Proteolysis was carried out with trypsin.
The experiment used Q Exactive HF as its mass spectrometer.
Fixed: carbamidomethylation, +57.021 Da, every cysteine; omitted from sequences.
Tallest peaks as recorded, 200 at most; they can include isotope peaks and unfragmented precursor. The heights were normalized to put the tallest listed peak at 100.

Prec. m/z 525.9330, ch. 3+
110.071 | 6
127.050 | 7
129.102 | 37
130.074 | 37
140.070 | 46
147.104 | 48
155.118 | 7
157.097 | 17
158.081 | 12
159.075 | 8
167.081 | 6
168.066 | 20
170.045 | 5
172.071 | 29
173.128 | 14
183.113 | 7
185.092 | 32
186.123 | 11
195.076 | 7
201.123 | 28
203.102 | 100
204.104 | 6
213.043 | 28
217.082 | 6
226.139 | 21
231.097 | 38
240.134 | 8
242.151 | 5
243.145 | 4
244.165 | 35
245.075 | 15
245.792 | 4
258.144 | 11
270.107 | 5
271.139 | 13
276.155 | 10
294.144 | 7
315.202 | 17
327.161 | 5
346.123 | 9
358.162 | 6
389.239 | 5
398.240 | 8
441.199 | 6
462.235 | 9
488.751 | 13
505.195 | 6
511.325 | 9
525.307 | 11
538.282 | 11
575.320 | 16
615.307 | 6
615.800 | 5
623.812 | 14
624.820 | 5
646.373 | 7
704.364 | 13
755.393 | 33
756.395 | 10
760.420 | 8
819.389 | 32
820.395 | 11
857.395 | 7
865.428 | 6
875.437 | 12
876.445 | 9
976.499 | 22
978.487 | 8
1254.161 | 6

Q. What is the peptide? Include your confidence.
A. ETVGNVTDNKELEK (prob. 99%)

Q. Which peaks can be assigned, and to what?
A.
y1-H2O	129.10
a2	203.10
a2 13C	204.10
b2	231.10
y2-H2O	258.14
int. VGN	271.14
y2	276.16
y3	389.24
y8++	488.75
y9++	538.28
y11-NH3++	615.31
y11++	623.81
y5	646.37
y6	760.42
y7	875.44
y7 13C	876.45
y8	976.50

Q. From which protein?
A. UPF0337 protein SAV1625 (SAV1625, Q99TM4, Staphylococcus aureus), residues 16 to 29.

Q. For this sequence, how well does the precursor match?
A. Using the theoretical m/z of 525.9335, one obtains an error of -1.0 ppm.